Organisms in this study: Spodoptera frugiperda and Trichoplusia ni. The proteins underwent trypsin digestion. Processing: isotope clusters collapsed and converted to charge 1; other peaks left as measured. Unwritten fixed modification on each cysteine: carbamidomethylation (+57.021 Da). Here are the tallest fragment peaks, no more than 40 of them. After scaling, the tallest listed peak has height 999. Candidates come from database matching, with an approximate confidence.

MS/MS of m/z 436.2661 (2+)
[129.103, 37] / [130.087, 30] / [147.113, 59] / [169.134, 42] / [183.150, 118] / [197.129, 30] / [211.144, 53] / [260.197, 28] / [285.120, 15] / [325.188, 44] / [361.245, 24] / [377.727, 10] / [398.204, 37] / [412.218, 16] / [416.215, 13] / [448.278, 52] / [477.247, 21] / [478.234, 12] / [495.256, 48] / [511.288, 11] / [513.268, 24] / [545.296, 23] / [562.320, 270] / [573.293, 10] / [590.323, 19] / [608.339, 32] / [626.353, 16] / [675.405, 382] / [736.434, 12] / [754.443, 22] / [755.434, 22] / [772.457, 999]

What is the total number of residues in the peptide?
A total of 8 residues.

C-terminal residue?
That is lysine (K).

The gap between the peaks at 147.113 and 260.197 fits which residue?
The gap equals 113.084 and corresponds to leucine or isoleucine (L/I), which has a residue mass of 113.084.

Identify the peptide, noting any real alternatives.
1. VPLNSTLK (prob. 0.99)

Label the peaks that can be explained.
772.457 y7; 675.405 y6; 562.320 y5; 183.150 internal PL-CO; 147.113 y1; 211.144 internal PL; 448.278 y4; 325.188 internal PLN; 169.134 a2; 129.103 y1-H2O; 130.087 y1-NH3; 197.129 b2; 260.197 y2; 361.245 y3; 513.268 internal PLNST; 545.296 y5-NH3; 755.434 y7-NH3; 754.443 y7-H2O; 626.353 internal PLNSTL; 412.218 internal PLNS; 416.215 internal LNST; 511.288 b5; 377.727 y7-H2O++

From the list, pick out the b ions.
b2 and b5.